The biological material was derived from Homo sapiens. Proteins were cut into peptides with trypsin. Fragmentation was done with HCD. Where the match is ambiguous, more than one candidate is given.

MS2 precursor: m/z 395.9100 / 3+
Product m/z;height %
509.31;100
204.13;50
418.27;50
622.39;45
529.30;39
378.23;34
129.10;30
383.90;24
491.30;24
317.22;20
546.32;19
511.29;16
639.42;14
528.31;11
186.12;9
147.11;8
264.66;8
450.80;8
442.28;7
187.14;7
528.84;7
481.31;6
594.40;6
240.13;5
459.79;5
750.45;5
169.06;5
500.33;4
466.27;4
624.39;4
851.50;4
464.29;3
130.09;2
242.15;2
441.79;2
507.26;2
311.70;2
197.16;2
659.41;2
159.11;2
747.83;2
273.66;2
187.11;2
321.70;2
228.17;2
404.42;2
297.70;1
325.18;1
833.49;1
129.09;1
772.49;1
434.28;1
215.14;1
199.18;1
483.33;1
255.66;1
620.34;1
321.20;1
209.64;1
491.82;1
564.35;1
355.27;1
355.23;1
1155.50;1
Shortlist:
  (+43.01)-ELKLLQTIGK (prob. 99%)
PTMs: carbamylation on the N-terminus; Calculated monoisotopic mass: 1184.7129 Da; Bonds covered: 8 of 9; Protein: Tyrosine-protein kinase CSK (CSK, P41240); Taxon: Homo sapiens
Peaks accounted for:
| m/z | ion |
|---|---|
| 129.10 | y1-H2O |
| 130.09 | y1-NH3 |
| 147.11 | y1 |
| 159.11 | y3(2+) |
| 186.12 | y2-H2O |
| 187.11 | y2-NH3 |
| 187.14 | int TI-CO |
| 204.13 | y2 |
| 209.64 | y4(2+) |
| 215.14 | int TI |
| 242.15 | int LQ |
| 264.66 | y5-H2O(2+) |
| 273.66 | y5(2+) |
| 311.70 | b5-H2O(2+) |
| 317.22 | y3 |
| 321.20 | y6-H2O(2+) |
| 321.70 | y6-NH3(2+) |
| 355.23 | int LLQ |
| 355.27 | int LKL |
| 418.27 | y4 |
| 441.79 | y8-H2O(2+) |
| 442.28 | y8-NH3(2+) |
| 450.80 | y8(2+) |
| 483.33 | int KLLQ |
| 509.31 | b4-H2O |
| 528.31 | y5-H2O |
| 529.30 | y5-NH3 |
| 546.32 | y5 |
| 622.39 | b5-H2O |
| 659.41 | y6 |
| 750.45 | b6-H2O |
| 772.49 | y7 |
| 851.50 | b7-H2O |